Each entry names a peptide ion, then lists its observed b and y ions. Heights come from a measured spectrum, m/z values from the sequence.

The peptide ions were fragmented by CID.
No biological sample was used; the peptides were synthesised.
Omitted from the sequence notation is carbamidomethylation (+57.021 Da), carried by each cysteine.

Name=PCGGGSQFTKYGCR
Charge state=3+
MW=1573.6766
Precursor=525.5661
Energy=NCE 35
m/z       int %     assignment
-----------------------------
168.078   0.1       y2^2
175.119   0.8       y1
196.589   0.1       y3^2
258.091   10.0      b2
278.121   0.8       y4^2
315.112   1.4       b3
335.150   0.8       y2
342.168   1.3       y5^2
372.134   0.7       b4
392.171   6.7       y3
429.155   1.2       b5
466.226   4.0       y7^2
510.732   1.1       b10^2
516.187   5.7       b6
555.234   17.6      y4
573.772   1.0       y9^2
592.264   1.5       b11^2
602.282   1.4       y10^2
620.774   0.2       b12^2
630.793   7.2       y11^2
644.246   3.9       b7
659.304   100.0     y12^2
683.329   5.3       y5
700.790   0.6       b13^2
739.319   56.7      y13^2
784.377   3.8       y6
791.314   2.4       b8
892.362   2.4       b9
931.445   1.7       y7
1020.457  0.5       b10
1059.504  0.1       y8
1146.536  0.1       y9
1183.520  0.1       b11
1260.579  0.1       y11

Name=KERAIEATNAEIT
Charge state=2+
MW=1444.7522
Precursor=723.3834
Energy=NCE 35
m/z       int %     assignment
-----------------------------
233.150   0.7       y2
258.145   0.4       b2
362.192   0.4       y3
364.208   0.1       b6^2
414.246   0.8       b3
433.229   0.5       y4
450.251   0.5       b8^2
485.283   1.0       b4
507.272   1.6       b9^2
542.791   7.3       b10^2
547.272   0.5       y5
598.367   17.1      b5
607.312   54.3      b11^2
648.320   0.7       y6
659.336   0.7       y12^2
663.854   100.0     b12^2
727.410   5.4       b6
798.447   5.7       b7
848.400   0.7       y8
899.495   3.5       b8
961.484   0.2       y9
1013.537  3.6       b9
1032.521  0.2       y10
1084.575  4.2       b10
1188.622  1.9       y11
1213.617  6.0       b11
1317.664  1.9       y12
1326.701  0.2       b12

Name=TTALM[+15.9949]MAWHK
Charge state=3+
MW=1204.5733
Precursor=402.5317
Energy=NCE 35
m/z       int %     assignment
-----------------------------
147.113   1.3       y1
203.103   15.2      b2
235.629   0.3       y3^2
271.148   0.5       y4^2
274.140   0.8       b3
284.172   0.7       y2
336.668   0.9       y5^2
387.224   1.2       b4
410.186   2.2       y6^2
466.728   8.1       y7^2
470.251   9.8       y3
502.246   100.0     y8^2
530.241   1.3       b9^2
534.259   1.2       b5
541.288   1.6       y4
552.770   16.5      y9^2
665.300   0.9       b6
672.329   1.4       y5
736.337   0.2       b7
819.364   0.6       y6
922.416   0.1       b8
932.448   0.1       y7

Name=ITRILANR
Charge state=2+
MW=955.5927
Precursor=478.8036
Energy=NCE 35
m/z       int %     assignment
-----------------------------
175.119   39.4      y1
215.139   12.3      b2
237.145   2.4       y4^2
289.162   7.0       y2
293.687   1.8       y5^2
299.208   1.6       b5^2
334.726   0.4       b6^2
360.199   30.3      y3
371.240   52.4      b3
371.738   52.4      y6^2
391.748   3.2       b7^2
422.262   21.4      y7^2
473.283   50.5      y4
484.324   7.3       b4
586.367   100.0     y5
597.408   42.6      b5
668.445   36.2      b6
742.468   2.3       y6
782.488   72.8      b7
843.516   1.2       y7

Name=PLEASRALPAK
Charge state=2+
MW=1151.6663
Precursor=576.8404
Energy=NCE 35
m/z       int %     assignment
-----------------------------
211.144   5.3       b2
218.150   2.9       y2
250.166   0.2       y5^2
315.203   42.2      y3
327.682   0.6       b6^2
328.216   0.1       y6^2
340.187   5.0       b3
363.201   1.6       b7^2
407.251   1.9       y8^2
411.224   3.9       b4
419.743   4.3       b8^2
428.287   3.4       y4
468.269   11.4      b9^2
471.772   11.8      y9^2
498.256   0.9       b5
499.324   2.9       y5
503.788   5.6       b10^2
528.314   10.5      y10^2
654.357   2.9       b6
655.425   2.8       y6
725.394   6.4       b7
742.457   8.0       y7
813.494   13.6      y8
838.478   100.0     b8
935.531   0.9       b9
942.537   26.3      y9
1006.568  18.2      b10
1055.621  3.1       y10

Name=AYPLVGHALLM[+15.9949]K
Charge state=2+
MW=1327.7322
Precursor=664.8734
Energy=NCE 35
m/z       int %     assignment
-----------------------------
235.108   0.9       b2
294.148   1.4       y2
332.160   1.9       b3
364.710   0.2       y6^2
393.221   0.1       y7^2
405.219   0.2       b8^2
407.232   2.0       y3
442.755   1.4       y8^2
445.245   2.1       b4
499.297   1.0       y9^2
518.303   0.5       b10^2
520.316   1.5       y4
544.313   4.4       b5
547.823   100.0     y10^2
591.353   2.9       y5
601.334   2.4       b6
629.355   2.4       y11^2
728.412   3.4       y6
738.393   1.6       b7
785.434   13.0      y7
809.430   1.6       b8
884.502   6.8       y8
922.515   2.8       b9
997.586   2.0       y9
1035.599  2.5       b10
1094.639  6.1       y10
1182.634  1.9       b11

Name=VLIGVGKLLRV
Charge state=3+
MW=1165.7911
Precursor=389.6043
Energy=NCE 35
m/z       int %     assignment
-----------------------------
213.160   12.8      b2
250.681   0.5       y4^2
274.187   0.1       y2
314.729   0.1       y5^2
326.244   1.1       b3
334.229   0.1       b7^2
343.240   0.8       y6^2
383.265   0.1       b4
392.774   0.1       y7^2
421.285   13.9      y8^2
447.313   0.1       b9^2
477.827   100.0     y9^2
482.334   0.3       b5
500.355   0.8       y4
534.369   15.9      y10^2
539.355   0.3       b6
628.450   0.1       y5
667.450   0.3       b7
685.472   0.1       y6
780.534   0.1       b8
784.540   0.1       y7
841.562   0.1       y8

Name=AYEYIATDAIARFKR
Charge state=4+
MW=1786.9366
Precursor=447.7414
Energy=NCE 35
m/z       int %     assignment
-----------------------------
152.111   0.2       y2^2
175.119   5.3       y1
226.478   0.9       y5^3
235.108   57.1      b2
264.173   0.4       y6^3
287.852   12.7      y7^3
303.214   1.2       y2
303.695   1.2       y4^2
326.194   8.4       y8^3
339.214   8.5       y5^2
359.877   54.8      y9^3
364.150   11.8      b3
395.756   12.9      y6^2
421.251   21.2      y11^3
431.275   38.2      y7^2
450.282   0.6       y3
527.214   22.0      b4
538.616   3.4       b14^3
539.312   97.2      y9^2
572.974   2.8       y14^3
574.830   100.0     y10^2
606.383   3.0       y4
631.372   31.7      y11^2
640.298   29.2      b5
677.421   0.6       y5
711.335   14.1      b6
712.904   12.4      y12^2
777.425   0.7       y13^2
790.505   0.3       y6
807.420   0.4       b14^2
812.383   0.6       b7
927.409   1.4       b8
976.569   0.1       y8
998.447   0.4       b9

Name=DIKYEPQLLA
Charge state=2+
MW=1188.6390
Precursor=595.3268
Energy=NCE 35
m/z       int %     assignment
-----------------------------
203.139   2.4       y2
229.118   1.0       b2
316.223   0.9       y3
357.213   5.1       b3
437.719   1.3       b7^2
444.282   0.2       y4
494.261   30.5      b8^2
520.277   1.2       b4
541.334   17.3      y5
550.803   100.0     b9^2
649.319   16.9      b5
670.377   1.2       y6
746.372   0.4       b6
833.440   2.9       y7
874.430   4.8       b7
961.535   3.2       y8
987.515   18.6      b8
1100.599  0.1       b9

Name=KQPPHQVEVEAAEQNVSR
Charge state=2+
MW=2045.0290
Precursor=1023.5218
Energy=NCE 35
m/z       int %     assignment
-----------------------------
354.214   0.1       b3
361.219   0.1       y3
451.266   0.1       b4
475.262   0.2       y4
502.244   0.1       y9^2
551.778   0.1       y10^2
588.325   0.3       b5
603.321   1.9       y5
622.325   0.1       b11^2
716.384   0.6       b6
722.365   0.3       b13^2
732.363   0.9       y6
786.394   0.1       b14^2
798.392   12.8      y14^2
803.401   1.1       y7
815.452   1.0       b7
843.416   0.1       b15^2
846.919   2.3       y15^2
874.438   2.6       y8
892.950   0.3       b16^2
895.445   100.0     y16^2
936.466   0.1       b17^2
944.495   0.7       b8
959.474   2.0       y17^2
1003.480  2.1       y9
1043.563  0.4       b9
1102.549  2.4       y10
1172.606  0.9       b10
1231.591  3.6       y11
1243.643  0.6       b11
1314.680  0.4       b12
1330.660  3.2       y12
1443.723  1.1       b13
1458.718  1.5       y13
1571.781  0.1       b14
1595.777  0.4       y14
1685.824  0.1       b15
1692.830  1.1       y15
1784.893  0.1       b16
1789.883  1.8       y16
1871.925  0.1       b17

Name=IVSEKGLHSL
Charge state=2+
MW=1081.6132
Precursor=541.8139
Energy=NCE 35
m/z       int %     assignment
-----------------------------
213.160   26.9      b2
219.134   9.7       y2
263.653   0.1       y5^2
279.168   0.4       b5^2
300.192   7.9       b3
327.700   2.3       y6^2
356.193   13.0      y3
364.221   0.6       b7^2
392.222   2.7       y7^2
429.234   4.0       b4
432.751   34.0      b8^2
435.738   60.6      y8^2
469.277   0.9       y4
476.267   63.6      b9^2
485.272   56.2      y9^2
526.298   15.9      y5
557.329   2.8       b5
614.351   1.3       b6
654.393   12.0      y6
727.435   11.2      b7
783.436   5.3       y7
864.494   18.0      b8
870.468   100.0     y8
951.526   3.5       b9
969.536   4.1       y9

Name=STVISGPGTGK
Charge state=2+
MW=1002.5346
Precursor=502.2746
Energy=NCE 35
m/z       int %     assignment
-----------------------------
147.113   0.3       y1
189.087   9.7       b2
204.134   7.6       y2
230.132   0.2       y5^2
258.642   0.4       y6^2
288.155   25.4      b3
302.158   0.4       y7^2
305.182   5.1       y3
362.203   0.4       y4
401.239   40.0      b4
408.235   28.5      y9^2
459.256   17.8      y5
488.271   38.5      b5
516.278   72.3      y6
545.293   8.7       b6
603.310   100.0     y7
642.346   0.5       b7
699.367   3.3       b8
716.394   72.1      y8
800.415   13.2      b9
815.462   34.8      y9
857.436   2.1       b10

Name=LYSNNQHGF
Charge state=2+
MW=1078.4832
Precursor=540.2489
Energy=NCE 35
m/z       int %     assignment
-----------------------------
166.086   0.7       y1
223.108   2.6       y2
277.155   25.1      b2
358.659   0.3       y6^2
360.167   4.8       y3
364.187   4.5       b3
402.175   5.5       y7^2
429.199   1.5       b7^2
457.709   8.4       b8^2
478.230   1.7       b4
483.707   15.6      y8^2
488.225   4.9       y4
592.273   1.9       b5
602.268   6.7       y5
716.311   8.8       y6
720.331   0.9       b6
803.343   100.0     y7
857.390   1.6       b7
914.411   0.7       b8
966.406   3.9       y8